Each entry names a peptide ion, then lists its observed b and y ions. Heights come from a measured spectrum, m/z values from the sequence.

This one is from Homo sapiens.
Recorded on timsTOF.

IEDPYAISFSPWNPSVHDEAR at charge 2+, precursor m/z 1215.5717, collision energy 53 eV
375.199 100 y3
627.284 40 y5
802.398 75 b7
813.385 53 y7
910.438 29 y8
1036.499 30 b9

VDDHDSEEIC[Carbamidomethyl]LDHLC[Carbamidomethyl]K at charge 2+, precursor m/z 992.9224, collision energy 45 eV
307.143 29 y2
420.228 48 y3
467.188 45 b4
557.286 17 y4
582.215 29 b5
669.247 31 b6
672.313 42 y5
785.397 100 y6
798.290 34 b7
927.333 24 b8
945.428 77 y7
1040.417 29 b9

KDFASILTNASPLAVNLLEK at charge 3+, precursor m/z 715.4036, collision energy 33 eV
438.745 100 b8++
462.235 31 b4
498.808 62 y9++
502.324 48 y4
542.324 67 y10++
549.267 70 b5
574.801 67 b11++
662.351 34 b6
715.435 84 y6
775.435 40 b7
786.472 30 y7
876.483 57 b8
878.486 27 b17++
899.556 48 y8
990.525 7 b9
996.609 46 y9
1061.563 30 b10
1083.641 55 y10
1148.595 37 b11

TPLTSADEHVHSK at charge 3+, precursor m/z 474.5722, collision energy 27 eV
199.108 26 b2
312.192 31 b3
371.204 36 y3
426.204 67 y7++
470.272 14 y4
505.239 58 y9++
555.762 31 y10++
594.786 55 b11++
607.331 28 y5
612.304 100 y11++
638.302 49 b12++
660.831 41 y12++
686.336 24 b7
736.374 26 y6
851.401 36 y7
922.438 32 y8
1009.470 20 y9
1110.517 76 y10
1223.601 31 y11

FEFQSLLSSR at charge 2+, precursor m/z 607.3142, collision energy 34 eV
277.118 28 b2
349.183 22 y3
424.187 22 b3
462.267 67 y4
575.351 28 y5
662.383 100 y6
790.442 36 y7
865.445 13 b7
937.510 22 y8
1066.553 17 y9

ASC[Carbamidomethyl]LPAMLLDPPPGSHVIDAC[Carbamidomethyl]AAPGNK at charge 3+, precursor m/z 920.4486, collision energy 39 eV
319.107 100 b3
415.230 35 y4
432.191 35 b4
486.267 44 y5
600.281 32 b6
670.325 28 y13++
731.321 22 b7
747.362 38 y15++
844.406 68 b8
844.415 50 y17++
901.928 53 y18++
957.490 7 b9
958.470 53 y19++
1072.517 44 b10
1080.532 47 y21++
1164.577 42 y23++
1221.119 30 y24++
1687.822 26 y17

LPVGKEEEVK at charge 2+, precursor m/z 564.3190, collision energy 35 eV
211.144 35 b2
246.181 54 y2
310.213 29 b3
504.266 22 y4
633.309 34 y5
761.404 41 y6
818.425 85 y7
882.457 35 b8
917.494 100 y8
981.525 6 b9
1014.547 24 y9

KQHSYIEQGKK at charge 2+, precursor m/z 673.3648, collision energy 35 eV
332.229 100 y3
460.288 100 y4
589.330 81 y5
644.315 26 b5
702.414 75 y6
757.399 32 b6
886.442 46 b7
1089.569 11 y9

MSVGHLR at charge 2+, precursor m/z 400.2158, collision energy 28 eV
288.203 33 y2
425.262 18 y3
482.283 65 y4
581.352 92 y5
668.384 100 y6

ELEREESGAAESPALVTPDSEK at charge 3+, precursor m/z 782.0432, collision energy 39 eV
363.187 24 y3
501.230 32 b9++
528.278 11 b4
528.782 100 y10++
536.749 45 b10++
572.298 33 y11++
575.267 24 y5
601.270 37 b11++
644.786 53 b12++
657.320 17 b5
676.315 49 y6
693.313 38 b13++
728.831 34 b14++
775.383 50 y7
786.363 44 b6
873.395 37 b7
888.467 82 y8
930.416 27 b8
959.504 18 y9
1001.453 65 b9
1051.498 37 y20++
1056.557 29 y10
1072.491 13 b10
1143.589 14 y11
1201.533 11 b11
1288.565 7 b12

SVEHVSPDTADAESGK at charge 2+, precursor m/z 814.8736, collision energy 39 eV
453.209 44 b4
552.278 100 b5
606.273 49 y6
639.310 80 b6
677.310 11 y7
778.358 91 y8
851.389 40 b8
893.385 36 y9
990.437 82 y10
1023.474 78 b10
1077.469 83 y11
1138.501 62 b11
1176.538 80 y12

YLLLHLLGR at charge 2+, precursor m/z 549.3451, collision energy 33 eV
232.140 50 y2
277.155 42 b2
345.224 38 y3
390.239 41 b3
458.309 30 y4
595.367 98 y5
640.382 13 b5
708.452 100 y6
753.466 13 b6
821.536 79 y7
934.620 15 y8

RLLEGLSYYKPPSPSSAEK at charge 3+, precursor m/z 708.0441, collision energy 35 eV
385.232 68 b7++
450.227 56 y9++
548.295 100 b9++
569.341 50 b5
618.309 64 y6
682.425 32 b6
769.457 59 b7
802.394 17 y8
888.470 42 b16++
899.447 52 y9
932.520 37 b8
1095.583 57 b9

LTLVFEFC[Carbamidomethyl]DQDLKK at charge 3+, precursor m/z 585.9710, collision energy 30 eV
388.292 30 y3
427.292 62 b4
453.721 42 y7++
503.319 44 y4
591.777 64 y9++
631.377 5 y5
665.311 100 y10++
714.845 27 y11++
746.404 41 y6
771.387 45 y12++
821.911 50 y13++
906.435 25 y7
1053.503 34 y8
1182.546 34 y9